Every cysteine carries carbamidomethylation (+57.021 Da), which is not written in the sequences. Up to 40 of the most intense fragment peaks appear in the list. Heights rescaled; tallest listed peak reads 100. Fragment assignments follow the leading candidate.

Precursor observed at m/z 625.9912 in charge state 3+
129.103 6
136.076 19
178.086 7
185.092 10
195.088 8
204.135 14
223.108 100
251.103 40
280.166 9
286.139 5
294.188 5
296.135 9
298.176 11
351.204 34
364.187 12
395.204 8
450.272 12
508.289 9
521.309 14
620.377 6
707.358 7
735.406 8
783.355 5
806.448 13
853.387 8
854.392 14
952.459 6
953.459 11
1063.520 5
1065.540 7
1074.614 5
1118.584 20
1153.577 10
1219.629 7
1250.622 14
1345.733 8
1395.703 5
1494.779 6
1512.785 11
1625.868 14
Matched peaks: no ion series assigned
Assignment: no confident match
Precursor neutral mass: 1874.952 Da

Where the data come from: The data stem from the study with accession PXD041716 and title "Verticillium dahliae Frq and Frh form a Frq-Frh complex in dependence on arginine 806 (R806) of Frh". Sample organism: Verticillium dahliae JR2. Experimental condition: strain: JR2; material: mycelium; medium: simulated xylem medium; time: 2 days; extract: GFP pull-down eluate. Digestion of the proteins employed trypsin. Analysis was carried out on Q Exactive HF. Peaks come from MaxQuant's processed lists, in which most multiply charged fragments are given as 1+.